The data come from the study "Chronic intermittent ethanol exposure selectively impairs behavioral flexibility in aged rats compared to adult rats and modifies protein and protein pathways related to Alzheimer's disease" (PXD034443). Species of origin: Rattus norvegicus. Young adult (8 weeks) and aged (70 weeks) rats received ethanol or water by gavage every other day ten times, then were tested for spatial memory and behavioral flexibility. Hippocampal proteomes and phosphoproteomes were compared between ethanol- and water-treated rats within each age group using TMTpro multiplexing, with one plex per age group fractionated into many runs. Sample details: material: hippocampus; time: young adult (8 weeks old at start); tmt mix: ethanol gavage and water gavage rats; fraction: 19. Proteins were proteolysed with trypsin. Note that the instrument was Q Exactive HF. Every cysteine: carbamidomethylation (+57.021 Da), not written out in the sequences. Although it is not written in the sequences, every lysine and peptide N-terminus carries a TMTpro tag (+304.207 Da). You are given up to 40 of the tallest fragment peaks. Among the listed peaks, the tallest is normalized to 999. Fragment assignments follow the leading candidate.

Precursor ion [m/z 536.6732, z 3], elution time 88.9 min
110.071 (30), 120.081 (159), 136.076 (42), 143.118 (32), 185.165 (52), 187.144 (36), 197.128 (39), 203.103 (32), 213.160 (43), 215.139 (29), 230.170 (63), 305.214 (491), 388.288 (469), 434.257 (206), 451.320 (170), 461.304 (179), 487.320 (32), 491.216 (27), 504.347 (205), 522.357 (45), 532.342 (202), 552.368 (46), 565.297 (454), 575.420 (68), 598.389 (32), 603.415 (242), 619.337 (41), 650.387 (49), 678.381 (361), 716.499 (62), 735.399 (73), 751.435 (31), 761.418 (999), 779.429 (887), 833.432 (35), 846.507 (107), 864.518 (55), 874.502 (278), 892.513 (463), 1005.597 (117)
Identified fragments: no ion series assigned
Possible peptides: no reliable match
Observed mass: 1606.998 Da